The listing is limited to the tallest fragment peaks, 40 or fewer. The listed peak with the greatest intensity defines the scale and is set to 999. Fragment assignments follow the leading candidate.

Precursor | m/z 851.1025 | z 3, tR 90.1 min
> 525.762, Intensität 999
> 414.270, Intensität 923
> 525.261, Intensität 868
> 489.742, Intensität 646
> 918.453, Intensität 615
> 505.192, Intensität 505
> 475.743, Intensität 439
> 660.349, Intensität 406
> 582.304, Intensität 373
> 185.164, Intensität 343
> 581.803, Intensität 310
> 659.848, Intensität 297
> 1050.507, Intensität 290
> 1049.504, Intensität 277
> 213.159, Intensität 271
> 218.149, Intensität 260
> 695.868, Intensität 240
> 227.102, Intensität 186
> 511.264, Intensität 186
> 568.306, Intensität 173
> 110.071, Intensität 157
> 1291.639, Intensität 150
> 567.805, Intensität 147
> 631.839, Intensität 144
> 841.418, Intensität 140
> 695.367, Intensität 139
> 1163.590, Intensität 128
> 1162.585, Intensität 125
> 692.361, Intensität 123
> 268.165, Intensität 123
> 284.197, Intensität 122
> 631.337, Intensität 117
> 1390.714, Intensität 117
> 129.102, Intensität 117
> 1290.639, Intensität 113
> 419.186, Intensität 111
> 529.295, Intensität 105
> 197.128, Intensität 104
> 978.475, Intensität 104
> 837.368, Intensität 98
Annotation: 110.071: immonium H, 129.102: y(1)-H2O+, 185.164: a(2)+, 197.128: PV internal, 213.159: b(2)+, 218.149: y(2)+, 227.102: PE internal, 268.165: PVA internal, 284.197: b(3)+, 414.270: y(4)+, 489.742: b(9)++, 505.192: PEYD internal, 525.261: b(10)++, 525.762: b(10)++ isotope, 529.295: y(5)+, 581.803: b(11)++, 582.304: b(11)++ isotope, 631.337: b(12)++, 631.839: b(12)++ isotope, 659.848: b(13)++, 660.349: b(13)++ isotope, 692.361: y(6)+, 695.367: b(14)++, 841.418: b(8)+, 918.453: y(8)+, 978.475: b(9)+, 1049.504: b(10)+, 1050.507: b(10)+ isotope, 1290.639: y(12)+, 1291.639: y(12)+ isotope
Proposed peptide: LVAYHEAGHALVGALMPEYDPVAK [confident]
Mods: none
Theoretical neutral mass: 2550.2941 Da
Explained intensity: 84%
Cleavages seen: 14 of 23
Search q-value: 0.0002
Precursor neutral mass: 2550.286 Da
Order not shown by the fragments: L1-V2, Y4-G8, L15-M16, P17-E18, P21-V22, A23-K24

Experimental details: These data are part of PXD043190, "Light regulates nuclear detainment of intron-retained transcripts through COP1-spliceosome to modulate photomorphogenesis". Organism of origin: Arabidopsis thaliana. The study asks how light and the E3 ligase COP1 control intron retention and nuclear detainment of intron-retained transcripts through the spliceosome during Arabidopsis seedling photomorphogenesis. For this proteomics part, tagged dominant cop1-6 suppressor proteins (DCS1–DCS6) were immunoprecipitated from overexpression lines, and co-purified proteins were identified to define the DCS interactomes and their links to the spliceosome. The sample: genotype: DCS3 overexpression (HA tag); treatment: immunoprecipitation bait DCS3 (HA tag). Proteolytic enzyme: trypsin. These are HCD spectra acquired on Orbitrap Fusion.